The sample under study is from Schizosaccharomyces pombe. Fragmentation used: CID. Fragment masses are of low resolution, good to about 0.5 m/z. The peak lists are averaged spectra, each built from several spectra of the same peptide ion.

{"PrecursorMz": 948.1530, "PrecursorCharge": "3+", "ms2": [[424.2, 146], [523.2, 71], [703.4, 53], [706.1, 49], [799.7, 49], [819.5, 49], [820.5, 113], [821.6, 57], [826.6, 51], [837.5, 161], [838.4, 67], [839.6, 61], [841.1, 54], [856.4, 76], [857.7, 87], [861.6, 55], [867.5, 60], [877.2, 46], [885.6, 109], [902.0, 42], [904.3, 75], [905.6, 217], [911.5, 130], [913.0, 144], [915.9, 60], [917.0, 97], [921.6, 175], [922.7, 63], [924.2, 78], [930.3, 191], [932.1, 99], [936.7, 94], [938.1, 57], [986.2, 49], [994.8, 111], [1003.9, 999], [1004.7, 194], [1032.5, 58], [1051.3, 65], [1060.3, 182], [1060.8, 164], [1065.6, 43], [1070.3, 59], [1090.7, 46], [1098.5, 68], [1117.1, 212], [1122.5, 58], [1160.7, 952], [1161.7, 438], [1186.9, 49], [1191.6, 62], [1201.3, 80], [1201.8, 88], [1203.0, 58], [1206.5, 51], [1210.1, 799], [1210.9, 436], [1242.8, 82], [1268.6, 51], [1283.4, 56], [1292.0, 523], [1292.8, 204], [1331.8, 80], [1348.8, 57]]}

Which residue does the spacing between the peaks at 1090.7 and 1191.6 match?
The two peaks differ by 100.9; this matches threonine (T), residue mass 101.0.

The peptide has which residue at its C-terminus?
Lysine, symbol K.

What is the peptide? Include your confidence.
M[+15.9949]LYVSNLPVGTSSSAIHALFSAYGNVK
Match confidence: 99%

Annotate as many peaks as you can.
424.2	b3
523.2	b4
820.5	b7-NH3
821.6	b7-NH3 isotope
826.6	y16 2+
837.5	b7
838.4	b7 isotope
867.5	y8-H2O
877.2	y17 2+
885.6	y8
905.6	y18 2+
994.8	y20-H2O 2+
1003.9	y20 2+
1060.3	y21 2+
1090.7	b10
1117.1	y22 2+
1160.7	y23 2+
1191.6	b11
1210.1	y24 2+
1292.0	y25 2+

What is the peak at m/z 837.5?
m/z 837.5 is identified as b7, representing the first 7 residues (MLYVSNL), charge 1+.

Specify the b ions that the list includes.
b3, b4, b7, b10 and b11.